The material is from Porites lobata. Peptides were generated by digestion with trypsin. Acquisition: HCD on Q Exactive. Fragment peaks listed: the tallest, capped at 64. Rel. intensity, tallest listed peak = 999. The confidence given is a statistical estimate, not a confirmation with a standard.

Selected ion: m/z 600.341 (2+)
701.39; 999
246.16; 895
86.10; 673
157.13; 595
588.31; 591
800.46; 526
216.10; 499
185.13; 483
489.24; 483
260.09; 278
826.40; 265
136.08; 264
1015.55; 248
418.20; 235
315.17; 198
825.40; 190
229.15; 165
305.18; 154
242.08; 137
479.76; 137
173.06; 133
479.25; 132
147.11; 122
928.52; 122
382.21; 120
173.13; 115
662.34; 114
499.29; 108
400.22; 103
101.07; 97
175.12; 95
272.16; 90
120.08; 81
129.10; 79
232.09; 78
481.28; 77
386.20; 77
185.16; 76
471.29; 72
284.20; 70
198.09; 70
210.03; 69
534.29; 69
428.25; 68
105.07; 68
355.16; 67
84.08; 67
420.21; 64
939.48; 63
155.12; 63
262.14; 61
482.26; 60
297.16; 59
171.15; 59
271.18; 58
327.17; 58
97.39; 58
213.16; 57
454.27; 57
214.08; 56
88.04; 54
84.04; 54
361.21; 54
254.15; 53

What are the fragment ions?
| m/z | ion |
|---|---|
| 175.12 | y1 |
| 246.16 | y2 |
| 418.20 | y4 |
| 489.24 | y5 |
| 588.31 | y6 |
| 701.39 | y7 |
| 800.46 | y8 |
| 928.52 | y9 |
| 1015.55 | y10 |
| 185.13 | b2 |
| 272.16 | b3 |
| 400.22 | b4 |
| 499.29 | b5 |
| 254.15 | b3-H2O |
| 382.21 | b4-H2O |
| 481.28 | b5-H2O |
| 482.26 | b5-NH3 |
| 157.13 | a2 |
| 471.29 | a5 |
| 173.06 | int. GD |
| 185.16 | int. VL-CO |
| 198.09 | int. SQ-H2O |
| 213.16 | int. VL |
| 216.10 | int. SQ |
| 284.20 | int. LVA |
| 297.16 | int. SQV-H2O |
| 315.17 | int. SQV |
| 428.25 | int. LSQV |
| 84.04 | Q-NH3 immonium |
| 86.10 | L/I immonium |
| 88.04 | D immonium |
| 101.07 | Q immonium |

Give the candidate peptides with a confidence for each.
- ALSQVLVAGDAR (confidence 99%)

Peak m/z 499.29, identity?
The peak at m/z 499.29 is b5: the first 5 residues (ALSQV), charge 1+.

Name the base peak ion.
That's y7 at m/z 701.39, in other words the last 7 residues (LVAGDAR), charge 1+.

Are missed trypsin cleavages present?
No, none.